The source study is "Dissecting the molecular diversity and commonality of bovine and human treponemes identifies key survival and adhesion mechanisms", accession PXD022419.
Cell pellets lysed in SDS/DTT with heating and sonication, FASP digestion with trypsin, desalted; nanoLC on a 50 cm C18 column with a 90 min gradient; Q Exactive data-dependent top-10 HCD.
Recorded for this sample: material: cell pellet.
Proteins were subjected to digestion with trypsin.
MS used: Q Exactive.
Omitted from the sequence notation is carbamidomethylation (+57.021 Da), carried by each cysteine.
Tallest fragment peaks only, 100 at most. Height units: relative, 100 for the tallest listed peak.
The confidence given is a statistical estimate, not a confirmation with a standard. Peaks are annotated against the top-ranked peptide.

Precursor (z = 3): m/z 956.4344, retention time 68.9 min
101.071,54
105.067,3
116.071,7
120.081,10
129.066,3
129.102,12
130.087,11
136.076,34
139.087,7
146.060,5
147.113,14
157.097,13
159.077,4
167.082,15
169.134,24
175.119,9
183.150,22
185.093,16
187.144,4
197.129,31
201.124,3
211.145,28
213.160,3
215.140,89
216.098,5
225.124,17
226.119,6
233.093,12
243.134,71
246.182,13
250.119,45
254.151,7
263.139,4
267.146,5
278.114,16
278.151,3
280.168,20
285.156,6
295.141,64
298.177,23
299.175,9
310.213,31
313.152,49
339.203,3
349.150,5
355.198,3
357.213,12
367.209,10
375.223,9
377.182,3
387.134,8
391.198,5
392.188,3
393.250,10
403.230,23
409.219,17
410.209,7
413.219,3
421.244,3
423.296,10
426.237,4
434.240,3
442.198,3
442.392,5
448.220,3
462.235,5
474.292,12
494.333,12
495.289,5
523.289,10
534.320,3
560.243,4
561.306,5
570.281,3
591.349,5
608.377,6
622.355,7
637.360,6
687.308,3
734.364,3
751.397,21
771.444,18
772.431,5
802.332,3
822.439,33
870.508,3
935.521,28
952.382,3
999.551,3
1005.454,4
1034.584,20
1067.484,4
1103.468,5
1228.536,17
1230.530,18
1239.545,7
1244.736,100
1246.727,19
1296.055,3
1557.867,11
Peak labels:
m/z 175.119: y1 +R
m/z 409.219: y3 +SF
m/z 687.308: y5 +YD
m/z 802.332: y6 +D
m/z 1103.468: y9 +SVD
m/z 278.114: b2 +NY
m/z 391.198: b3 +I
m/z 392.188: y3-NH3
m/z 1230.530: y21-NH3(2+)
m/z 250.119: a2
m/z 120.081: F immonium
m/z 136.076: Y immonium
Best candidate: NYITEDLNSWTGRVDSVDDYDSFR
Match probability: 90%
Other contenders: -
Mods: none | Protein match: Formimidoylglutamase (hutG, A0AAE6M9M9)
Probable second peptide in the scan: ELLPSQPIVLANYVEVK, 2+, precursor 956.54. Ions: y1 147.113, b2 243.134, y2 246.182, y3 375.223, y4 474.292, y5 637.360, y6 751.397, y7 822.439, y8 935.521, y9 1034.584